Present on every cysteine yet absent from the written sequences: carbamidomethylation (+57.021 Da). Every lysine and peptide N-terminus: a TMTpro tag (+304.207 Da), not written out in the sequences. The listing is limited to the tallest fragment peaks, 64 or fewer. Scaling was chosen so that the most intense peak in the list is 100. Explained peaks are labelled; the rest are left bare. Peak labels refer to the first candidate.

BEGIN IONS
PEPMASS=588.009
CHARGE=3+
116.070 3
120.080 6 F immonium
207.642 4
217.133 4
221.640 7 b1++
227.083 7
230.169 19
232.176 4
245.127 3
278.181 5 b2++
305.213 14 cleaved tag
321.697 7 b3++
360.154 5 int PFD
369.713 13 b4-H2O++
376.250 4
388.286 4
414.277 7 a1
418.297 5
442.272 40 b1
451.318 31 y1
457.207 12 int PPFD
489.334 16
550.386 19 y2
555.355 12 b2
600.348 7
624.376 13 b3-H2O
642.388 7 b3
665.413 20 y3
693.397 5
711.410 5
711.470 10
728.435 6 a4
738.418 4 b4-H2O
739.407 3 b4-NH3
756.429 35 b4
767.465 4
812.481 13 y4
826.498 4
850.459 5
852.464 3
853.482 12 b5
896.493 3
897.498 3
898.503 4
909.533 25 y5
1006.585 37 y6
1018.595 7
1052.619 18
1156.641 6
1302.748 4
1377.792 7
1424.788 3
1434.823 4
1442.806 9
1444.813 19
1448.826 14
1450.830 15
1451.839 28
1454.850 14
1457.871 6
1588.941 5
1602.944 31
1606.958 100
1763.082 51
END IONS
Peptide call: HLSNPPFDVK 99%
Modified residues: only the fixed ones | Theoretical neutral mass: 1761.0070 Da | Intensity explained: 43% | Bond coverage: 9 of 9 | Measured neutral mass: 1761.005 Da | Specificity: one end was not made by the enzyme

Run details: Digestion: trypsin. Recorded on Orbitrap Exploris 480. Note that fragments of known charge are reported as if singly charged.